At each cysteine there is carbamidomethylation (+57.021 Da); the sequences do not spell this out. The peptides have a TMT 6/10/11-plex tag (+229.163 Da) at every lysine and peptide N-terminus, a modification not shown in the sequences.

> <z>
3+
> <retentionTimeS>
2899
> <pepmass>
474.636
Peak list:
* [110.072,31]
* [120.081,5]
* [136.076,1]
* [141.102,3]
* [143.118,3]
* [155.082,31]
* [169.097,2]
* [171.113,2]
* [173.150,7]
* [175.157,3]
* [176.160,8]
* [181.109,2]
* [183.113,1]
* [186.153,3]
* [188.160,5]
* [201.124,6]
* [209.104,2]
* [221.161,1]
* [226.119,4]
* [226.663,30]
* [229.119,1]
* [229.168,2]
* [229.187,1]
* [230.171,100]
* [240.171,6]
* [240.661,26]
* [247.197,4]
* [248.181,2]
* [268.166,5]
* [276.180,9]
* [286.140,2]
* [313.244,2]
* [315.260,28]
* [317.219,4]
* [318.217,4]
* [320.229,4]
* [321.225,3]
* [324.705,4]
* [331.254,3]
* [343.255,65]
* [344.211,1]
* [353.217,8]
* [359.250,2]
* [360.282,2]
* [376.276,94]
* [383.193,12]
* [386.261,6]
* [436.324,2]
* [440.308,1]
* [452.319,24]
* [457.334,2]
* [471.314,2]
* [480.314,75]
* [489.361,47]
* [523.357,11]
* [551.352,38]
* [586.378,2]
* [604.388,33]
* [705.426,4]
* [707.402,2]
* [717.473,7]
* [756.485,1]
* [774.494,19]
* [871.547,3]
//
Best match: LHAPGLDLK
Certainty: 99%
Calculated monoisotopic mass: 1420.8808 Da
Bond coverage: 8 of 8
Source protein: AHNAK nucleoprotein (Ahnak, E9Q616)
Position in protein: 5104-5112
Stretches of unproven order: none
Labelled peaks: {"imm. H": 110.072, "AP-CO internal": 141.102, "GL-CO internal": 143.118, "PG internal": 155.082, "AP internal": 169.097, "GL internal": 171.113, "HA-CO internal": 181.109, "LD-CO internal": 201.124, "HA internal": 209.104, "APG internal": 226.119, "LD internal": 229.119, "cleaved tag": 230.171, "b_2^2": 240.661, "PGL internal": 268.166, "b_3^2": 276.180, "GLD internal": 286.140, "a_1": 315.260, "b_4^2": 324.705, "b_1": 343.255, "b_5-H2O^2": 344.211, "b_5^2": 353.217, "y_1-NH3": 359.250, "y_1": 376.276, "PGLD internal": 383.193, "a_2": 452.319, "b_2": 480.314, "y_2": 489.361, "a_3": 523.357, "b_3": 551.352, "y_3-H2O": 586.378, "y_3": 604.388, "b_5": 705.426, "y_4": 717.473, "y_5-H2O": 756.485, "y_5": 774.494, "y_6": 871.547}

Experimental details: Sample from Mus musculus. Sample conditions: material: skeletal muscle. Protein digestion was performed with trypsin. MS used: Q Exactive HF.